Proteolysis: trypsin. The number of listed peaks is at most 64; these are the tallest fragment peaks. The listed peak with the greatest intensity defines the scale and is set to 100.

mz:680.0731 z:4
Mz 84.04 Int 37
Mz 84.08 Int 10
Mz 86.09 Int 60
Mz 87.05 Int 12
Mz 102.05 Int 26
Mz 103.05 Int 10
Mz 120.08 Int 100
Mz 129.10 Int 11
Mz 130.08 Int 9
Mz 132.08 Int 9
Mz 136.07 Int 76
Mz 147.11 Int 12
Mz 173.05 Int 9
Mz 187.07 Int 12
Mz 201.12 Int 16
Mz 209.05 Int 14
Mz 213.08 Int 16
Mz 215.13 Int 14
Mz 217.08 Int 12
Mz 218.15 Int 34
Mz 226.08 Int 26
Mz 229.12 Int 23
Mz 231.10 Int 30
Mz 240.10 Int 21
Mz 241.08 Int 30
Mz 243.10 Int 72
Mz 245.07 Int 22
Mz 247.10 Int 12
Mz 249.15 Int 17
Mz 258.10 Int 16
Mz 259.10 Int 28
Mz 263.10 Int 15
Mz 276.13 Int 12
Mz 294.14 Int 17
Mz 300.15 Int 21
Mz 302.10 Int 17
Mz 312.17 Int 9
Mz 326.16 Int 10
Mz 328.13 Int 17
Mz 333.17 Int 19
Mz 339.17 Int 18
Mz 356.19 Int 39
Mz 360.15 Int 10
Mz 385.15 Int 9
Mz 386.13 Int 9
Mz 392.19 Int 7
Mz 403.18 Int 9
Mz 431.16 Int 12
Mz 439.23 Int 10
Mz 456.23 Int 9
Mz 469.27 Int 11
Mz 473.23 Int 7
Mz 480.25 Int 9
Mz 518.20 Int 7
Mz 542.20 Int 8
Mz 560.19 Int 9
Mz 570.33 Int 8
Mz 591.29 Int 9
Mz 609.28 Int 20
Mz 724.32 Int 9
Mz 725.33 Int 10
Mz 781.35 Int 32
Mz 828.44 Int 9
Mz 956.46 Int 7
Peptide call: NQILTEEQYLDALEEFGDEFDAK
Estimated probability: 99%
Molecular formula: C120H177N27O45
Theoretical neutral mass: 2716.2392 Da
Intensity explained: 42%
Bond coverage: 13 of 22
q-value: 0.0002
Measured neutral mass: 2716.263 Da
Fragment matches: immonium L/I (86.09) | a1 (87.05) | immonium E (102.05) | y1-H2O (129.10) | y1-NH3 (130.08) | y1 (147.11) | y2-NH3 (201.12) | y2 (218.15) | b2-NH3 (226.08) | b2 (243.10) | LDA internal (300.15) | GDE internal (302.10) | y3 (333.17) | b3-NH3 (339.17) | b3 (356.19) | b4 (469.27) | LTEE internal (473.23) | y4 (480.25) | b5 (570.33) | y5-H2O (591.29) | y5 (609.28) | y6 (724.32) | y7 (781.35) | b7 (828.44) | b8 (956.46)